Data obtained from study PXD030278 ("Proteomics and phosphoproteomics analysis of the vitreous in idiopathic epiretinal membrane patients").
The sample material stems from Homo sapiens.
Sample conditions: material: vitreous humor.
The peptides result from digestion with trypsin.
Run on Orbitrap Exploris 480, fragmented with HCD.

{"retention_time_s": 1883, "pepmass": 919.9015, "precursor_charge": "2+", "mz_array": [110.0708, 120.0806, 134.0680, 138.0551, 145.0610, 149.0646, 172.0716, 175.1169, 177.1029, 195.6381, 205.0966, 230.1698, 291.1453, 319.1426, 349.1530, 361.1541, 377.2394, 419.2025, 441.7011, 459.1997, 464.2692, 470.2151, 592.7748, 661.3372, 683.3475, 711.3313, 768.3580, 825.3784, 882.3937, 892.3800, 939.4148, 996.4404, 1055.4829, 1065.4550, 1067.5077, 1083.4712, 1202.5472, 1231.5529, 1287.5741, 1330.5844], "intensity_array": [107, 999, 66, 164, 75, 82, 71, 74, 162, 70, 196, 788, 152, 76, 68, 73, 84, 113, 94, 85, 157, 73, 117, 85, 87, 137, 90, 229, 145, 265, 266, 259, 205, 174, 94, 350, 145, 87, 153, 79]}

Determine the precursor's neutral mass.
Multiplying (m/z − 1.00728) by 2 gives a neutral mass of 1837.788 Da.

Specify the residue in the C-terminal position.
The residue is serine (S).

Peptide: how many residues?
Residue count: 19.

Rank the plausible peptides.
[TMT6plex]-FSSC[Carbamidomethyl]GGGGGSFGAGGGFGS
Probability: 0.99

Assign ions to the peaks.
377.2394 → b1+
464.2692 → b2+
711.3313 → b4+
768.3580 → b5+
825.3784 → b6+
882.3937 → b7+
939.4148 → b8+
996.4404 → b9+
1083.4712 → b10+
1287.5741 → b12+
145.0610 → y2-H2O+
349.1530 → y4-H2O+
1065.4550 → b10-H2O+
1055.4829 → a10+
172.0716 → GGG internal
177.1029 → FG-CO internal
205.0966 → FG internal
319.1426 → GGGF internal
120.0806 → imm(F)
230.1698 → tag ion

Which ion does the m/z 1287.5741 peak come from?
What appears at m/z 1287.5741 is b12+, namely the first 12 residues (FSSCGGGGGSFG), charge 1+.

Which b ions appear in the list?
b1, b2, b4, b5, b6, b7, b8, b9, b10 and b12.